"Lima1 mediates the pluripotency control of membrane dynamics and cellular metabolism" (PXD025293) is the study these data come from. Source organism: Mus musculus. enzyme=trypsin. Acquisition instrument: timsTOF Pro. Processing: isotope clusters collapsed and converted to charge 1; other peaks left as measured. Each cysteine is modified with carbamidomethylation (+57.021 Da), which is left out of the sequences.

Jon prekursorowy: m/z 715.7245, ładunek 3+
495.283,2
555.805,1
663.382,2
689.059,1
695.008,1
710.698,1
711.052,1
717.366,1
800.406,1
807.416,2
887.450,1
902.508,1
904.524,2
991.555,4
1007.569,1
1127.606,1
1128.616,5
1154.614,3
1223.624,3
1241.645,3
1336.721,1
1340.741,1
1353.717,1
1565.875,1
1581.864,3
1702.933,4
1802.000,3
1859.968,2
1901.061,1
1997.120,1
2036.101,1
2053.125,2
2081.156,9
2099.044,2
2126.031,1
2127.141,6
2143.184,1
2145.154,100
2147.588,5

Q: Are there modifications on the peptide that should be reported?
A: Yes, this peptide has oxidation on M1.

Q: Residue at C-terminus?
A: R, arginine.

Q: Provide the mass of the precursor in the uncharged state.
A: Subtract 1.00728 from the m/z and multiply the result by 3: 2144.152 Da.

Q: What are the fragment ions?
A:
- 555.81: y9-H2O++
- 663.38: y5
- 807.42: b7
- 887.45: b8-NH3
- 904.52: y7
- 991.56: y8
- 1128.62: y9
- 1154.61: b10
- 1223.62: b11-H2O
- 1241.65: b11
- 1336.72: b12-H2O
- 1565.88: y13
- 1581.86: b14
- 1702.93: y14
- 1802.00: y15
- 1901.06: y16
- 2145.15: precursor

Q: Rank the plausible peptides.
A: M(ox)PVVHLNPLHSLQVFEIR
Match probability: 99%

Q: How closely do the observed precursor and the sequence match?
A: The expected m/z is 715.7261, making the error -2.2 ppm.

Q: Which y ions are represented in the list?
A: y5, y7, y8, y9, y13, y14, y15 and y16.

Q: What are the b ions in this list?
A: b7, b10, b11 and b14.

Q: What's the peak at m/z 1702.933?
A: For m/z 1702.933, the assignment is y14: the last 14 residues (HLNPLHSLQVFEIR), charge 1+.